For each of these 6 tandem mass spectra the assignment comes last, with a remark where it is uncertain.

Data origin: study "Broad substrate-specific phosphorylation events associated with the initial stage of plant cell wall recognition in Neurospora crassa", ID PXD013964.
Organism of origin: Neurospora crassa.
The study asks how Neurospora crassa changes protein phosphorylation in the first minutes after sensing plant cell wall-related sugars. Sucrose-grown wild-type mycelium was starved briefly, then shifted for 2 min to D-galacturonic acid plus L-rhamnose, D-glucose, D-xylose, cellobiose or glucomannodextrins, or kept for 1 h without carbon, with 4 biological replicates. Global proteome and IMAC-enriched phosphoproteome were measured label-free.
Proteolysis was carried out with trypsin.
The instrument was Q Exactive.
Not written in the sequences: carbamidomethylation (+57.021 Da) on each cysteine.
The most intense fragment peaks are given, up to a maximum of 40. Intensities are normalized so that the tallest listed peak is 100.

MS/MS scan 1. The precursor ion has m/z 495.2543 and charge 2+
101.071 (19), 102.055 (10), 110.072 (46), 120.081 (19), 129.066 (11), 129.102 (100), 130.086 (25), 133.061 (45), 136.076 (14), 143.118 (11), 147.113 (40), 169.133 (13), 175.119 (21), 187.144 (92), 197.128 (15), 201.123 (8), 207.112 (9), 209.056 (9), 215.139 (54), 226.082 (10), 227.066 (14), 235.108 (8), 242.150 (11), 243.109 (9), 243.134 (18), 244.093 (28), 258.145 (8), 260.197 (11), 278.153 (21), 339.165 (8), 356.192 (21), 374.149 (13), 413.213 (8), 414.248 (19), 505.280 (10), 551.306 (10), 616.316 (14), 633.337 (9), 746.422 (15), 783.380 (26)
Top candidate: DQLQNIMK, fairly confident
Modifications: none
Chemical formula: C41H72N12O14S
Error: -7.2 ppm
Order not fixed by the main ion series: D1-Q2, N5-I6
Ions assigned: 147.113 -> y1; 278.153 -> y2; 505.280 -> y4; 633.337 -> y5; 746.422 -> y6; 244.093 -> b2; 129.102 -> y1-H2O; 130.086 -> y1-NH3; 616.316 -> y5-NH3; 226.082 -> b2-H2O; 227.066 -> b2-NH3; 339.165 -> b3-H2O; 356.192 -> int LQN; 101.071 -> imm. Q

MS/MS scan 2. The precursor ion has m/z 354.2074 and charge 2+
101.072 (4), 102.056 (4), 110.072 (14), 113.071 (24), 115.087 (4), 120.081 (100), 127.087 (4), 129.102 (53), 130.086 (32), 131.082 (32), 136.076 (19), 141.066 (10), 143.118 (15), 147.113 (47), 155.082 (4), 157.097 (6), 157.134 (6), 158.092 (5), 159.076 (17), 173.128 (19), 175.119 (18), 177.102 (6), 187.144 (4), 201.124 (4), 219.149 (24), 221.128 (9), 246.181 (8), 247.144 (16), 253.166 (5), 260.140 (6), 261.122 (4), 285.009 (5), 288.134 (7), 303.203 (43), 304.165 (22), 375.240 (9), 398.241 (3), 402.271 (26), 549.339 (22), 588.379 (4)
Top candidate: GTFVGVK, fairly confident
Modifications: none
Chemical formula: C33H54N8O9
Error: -1.6 ppm
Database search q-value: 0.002
Order not fixed by the main ion series: G1-T2
Ions assigned: 147.113 -> y1; 246.181 -> y2; 303.203 -> y3; 402.271 -> y4; 549.339 -> y5; 159.076 -> b2; 129.102 -> y1-H2O; 130.086 -> y1-NH3; 141.066 -> b2-H2O; 288.134 -> b3-H2O; 131.082 -> a2; 157.097 -> int VG; 219.149 -> int FV-CO; 247.144 -> int FV; 304.165 -> int FVG; 120.081 -> imm. F

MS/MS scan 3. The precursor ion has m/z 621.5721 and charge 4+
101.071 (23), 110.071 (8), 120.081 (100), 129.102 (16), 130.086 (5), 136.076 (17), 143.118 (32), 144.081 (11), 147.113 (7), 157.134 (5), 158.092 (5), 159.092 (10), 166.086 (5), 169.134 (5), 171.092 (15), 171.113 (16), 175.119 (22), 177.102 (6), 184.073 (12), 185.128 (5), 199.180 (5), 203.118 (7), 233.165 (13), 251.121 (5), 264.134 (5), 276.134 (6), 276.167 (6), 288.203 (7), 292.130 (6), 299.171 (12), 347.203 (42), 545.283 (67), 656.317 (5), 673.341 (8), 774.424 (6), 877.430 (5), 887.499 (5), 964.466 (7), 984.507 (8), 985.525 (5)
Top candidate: no confident match

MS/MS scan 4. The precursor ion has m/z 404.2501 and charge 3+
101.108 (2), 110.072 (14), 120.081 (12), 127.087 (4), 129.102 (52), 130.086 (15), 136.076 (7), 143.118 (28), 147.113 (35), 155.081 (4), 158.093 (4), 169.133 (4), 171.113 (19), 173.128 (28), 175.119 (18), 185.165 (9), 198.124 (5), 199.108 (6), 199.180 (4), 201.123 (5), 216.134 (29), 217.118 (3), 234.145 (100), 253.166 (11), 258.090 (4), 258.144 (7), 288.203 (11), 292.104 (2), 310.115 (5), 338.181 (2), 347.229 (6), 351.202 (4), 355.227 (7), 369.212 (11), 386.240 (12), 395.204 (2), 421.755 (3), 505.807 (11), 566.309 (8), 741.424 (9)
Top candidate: SLLRPEQVIR, tentative
Ions assigned: 175.119 -> y1; 288.203 -> y2; 741.424 -> y6; 505.807 -> y8(2+); 201.123 -> b2; 158.093 -> y1-NH3; 173.128 -> a2

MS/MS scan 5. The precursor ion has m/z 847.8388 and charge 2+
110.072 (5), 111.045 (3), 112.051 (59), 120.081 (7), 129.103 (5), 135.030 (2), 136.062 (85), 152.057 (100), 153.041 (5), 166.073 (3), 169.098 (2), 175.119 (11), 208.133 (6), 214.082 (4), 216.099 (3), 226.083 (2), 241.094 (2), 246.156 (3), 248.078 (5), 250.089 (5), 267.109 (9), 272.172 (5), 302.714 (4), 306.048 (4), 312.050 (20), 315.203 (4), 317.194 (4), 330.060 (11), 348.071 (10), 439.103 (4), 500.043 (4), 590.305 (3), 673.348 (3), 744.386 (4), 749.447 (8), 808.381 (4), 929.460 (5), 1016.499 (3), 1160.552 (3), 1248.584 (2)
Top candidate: unknown

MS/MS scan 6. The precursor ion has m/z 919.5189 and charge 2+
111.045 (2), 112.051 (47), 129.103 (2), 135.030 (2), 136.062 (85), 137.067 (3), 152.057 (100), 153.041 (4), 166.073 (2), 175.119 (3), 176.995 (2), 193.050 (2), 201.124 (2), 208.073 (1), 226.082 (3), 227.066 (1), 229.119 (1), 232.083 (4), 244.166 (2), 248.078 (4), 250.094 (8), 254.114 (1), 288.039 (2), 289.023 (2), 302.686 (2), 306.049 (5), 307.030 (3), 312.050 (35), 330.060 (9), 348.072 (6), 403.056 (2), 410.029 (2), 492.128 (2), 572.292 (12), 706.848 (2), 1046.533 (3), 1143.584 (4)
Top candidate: no reliable match